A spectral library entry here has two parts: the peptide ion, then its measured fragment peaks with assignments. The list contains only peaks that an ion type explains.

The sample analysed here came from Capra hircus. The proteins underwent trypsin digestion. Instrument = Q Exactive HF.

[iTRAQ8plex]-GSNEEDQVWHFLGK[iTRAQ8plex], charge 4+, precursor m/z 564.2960
101.071 156 Imm-Q
102.055 999 Imm-E
110.071 907 Imm-H
159.091 275 Imm-W
244.093 399 internal NE
257.141 164 internal HF-CO
285.134 205 internal HF
305.209 228 whole tag
324.146 386 internal WH
362.230 688 b1+
421.269 135 a2+
431.252 321 b2-H2O+
449.262 311 b2+
451.315 473 y1+
453.276 261 y5++
471.214 166 internal WHF
508.336 729 y2+
537.806 122 y6-NH3++
621.420 527 y3+
664.352 127 a4+
692.348 303 b4+
768.489 589 y4+
905.548 223 y5+
Probability: 0.99

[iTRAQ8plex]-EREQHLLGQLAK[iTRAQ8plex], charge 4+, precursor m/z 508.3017
101.071 103 Imm-Q
110.071 795 Imm-H
328.843 70 b5+++
424.230 187 b4++
451.314 337 y1+
492.760 999 b5++
522.352 207 y2+
549.302 338 b6++
605.843 113 b7++
634.351 104 b8++
847.461 90 b4+
984.510 90 b5+
Probability: 0.99

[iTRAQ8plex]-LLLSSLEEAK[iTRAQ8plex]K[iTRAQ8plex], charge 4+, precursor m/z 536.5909
102.055 116 Imm-E
173.129 126 internal LS-CO
183.113 57 internal LS-H2O
201.124 70 internal LS
305.208 239 whole tag
390.300 108 a1+
418.293 999 b1+
442.312 122 y2++
451.314 402 y1+
477.828 168 y3++
503.381 122 a2+
531.377 939 b2+
533.346 65 y4-H2O++
542.348 133 y4++
597.866 66 y5-H2O++
606.872 158 y5++
644.461 155 b3+
713.480 103 b4-H2O+
800.514 173 b5-H2O+
818.529 80 b5+
Probability: 0.99

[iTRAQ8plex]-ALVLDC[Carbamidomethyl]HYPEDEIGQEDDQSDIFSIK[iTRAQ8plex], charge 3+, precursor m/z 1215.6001
110.071 999 Imm-H
136.075 125 Imm-Y
227.103 120 internal PE
298.097 120 internal C[Carbamidomethyl]H
305.209 151 whole tag
342.131 232 internal PED
376.246 755 b1+
451.314 610 y1+
471.170 284 internal PEDE
489.331 574 b2+
557.303 178 b7++
560.407 125 a3+
564.397 185 y2+
588.400 497 b3+
638.843 119 b8++
651.432 239 y3+
701.480 223 b4+
798.507 210 y4+
809.395 96 b11++
816.510 562 b5+
976.537 360 b6+
1085.598 149 a7+
1113.620 280 b7+
Probability: 0.99

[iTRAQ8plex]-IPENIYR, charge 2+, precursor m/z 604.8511
136.076 172 Imm-Y
158.093 77 y1-NH3+
175.119 313 y1+
227.102 120 internal PE
305.209 140 whole tag
321.156 130 y2-NH3+
338.182 63 y2+
341.145 418 internal PEN
390.298 99 a1+
418.292 391 b1+
454.229 172 internal PENI
548.283 57 y4-NH3+
565.308 208 y4+
694.349 124 y5+
758.434 54 b4+
774.375 105 y6-NH3+
791.404 999 y6+
Probability: 0.99

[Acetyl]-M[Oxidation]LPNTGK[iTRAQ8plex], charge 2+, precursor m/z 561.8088
162.059 58 a1+
184.108 74 internal PN-CO
190.053 999 b1+
211.145 66 internal LP
212.104 210 internal PN
303.140 29 b2+
305.209 60 whole tag
313.152 65 internal PNT
353.211 91 y4-H2O++
353.703 39 y4-NH3++
401.738 65 y5-H2O++
402.229 61 y5-NH3++
410.745 76 y5++
451.314 109 y1+
508.336 224 y2+
591.375 38 y3-H2O+
609.384 235 y3+
705.419 35 y4-H2O+
706.395 77 y4-NH3+
723.427 172 y4+
820.477 146 y5+
Probability: 0.99